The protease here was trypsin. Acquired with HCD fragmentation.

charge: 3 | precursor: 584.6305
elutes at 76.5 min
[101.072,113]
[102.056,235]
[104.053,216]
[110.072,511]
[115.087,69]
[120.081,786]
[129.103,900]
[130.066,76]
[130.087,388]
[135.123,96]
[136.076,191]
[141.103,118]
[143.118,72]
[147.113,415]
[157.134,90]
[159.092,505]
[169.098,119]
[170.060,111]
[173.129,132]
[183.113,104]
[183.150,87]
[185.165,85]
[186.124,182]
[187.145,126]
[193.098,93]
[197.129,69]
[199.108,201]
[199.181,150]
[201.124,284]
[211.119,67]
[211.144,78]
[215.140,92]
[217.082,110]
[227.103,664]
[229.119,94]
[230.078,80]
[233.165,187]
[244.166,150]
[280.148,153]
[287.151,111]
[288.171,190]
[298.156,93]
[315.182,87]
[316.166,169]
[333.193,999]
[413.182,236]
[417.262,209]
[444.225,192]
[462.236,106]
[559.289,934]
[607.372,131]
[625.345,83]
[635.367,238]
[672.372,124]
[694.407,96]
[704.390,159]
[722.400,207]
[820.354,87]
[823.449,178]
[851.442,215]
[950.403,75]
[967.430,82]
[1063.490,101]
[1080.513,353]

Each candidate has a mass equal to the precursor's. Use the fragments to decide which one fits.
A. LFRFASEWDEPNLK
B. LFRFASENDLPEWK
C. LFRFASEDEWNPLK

Option B: LFRFASENDLPEWK. The number of matched b and y ions is 5 for A, 11 for B and 5 for C.

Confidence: 99%
Fragment ions:
* 102.056 = immonium E
* 120.081 = immonium F
* 129.103 = y(1)-H2O
* 130.087 = y(1)-NH3
* 147.113 = y(1)
* 159.092 = immonium W
* 183.150 = internal-LP-CO
* 199.108 = internal-PE-CO
* 201.124 = internal-DL-CO
* 211.144 = internal-LP
* 217.082 = internal-SE
* 227.103 = internal-PE
* 229.119 = internal-DL
* 230.078 = internal-ND
* 233.165 = a(2)
* 280.148 = y(4) 2+
* 315.182 = y(2)-H2O
* 316.166 = y(2)-NH3
* 333.193 = y(2)
* 413.182 = internal-PEW
* 417.262 = b(3)
* 444.225 = y(3)-H2O
* 462.236 = y(3)
* 559.289 = y(4)
* 607.372 = a(5)
* 635.367 = b(5)
* 672.372 = y(5)
* 694.407 = a(6)
* 704.390 = b(6)-H2O
* 722.400 = b(6)
* 823.449 = a(7)
* 851.442 = b(7)
* 1063.490 = b(9)-NH3
* 1080.513 = b(9)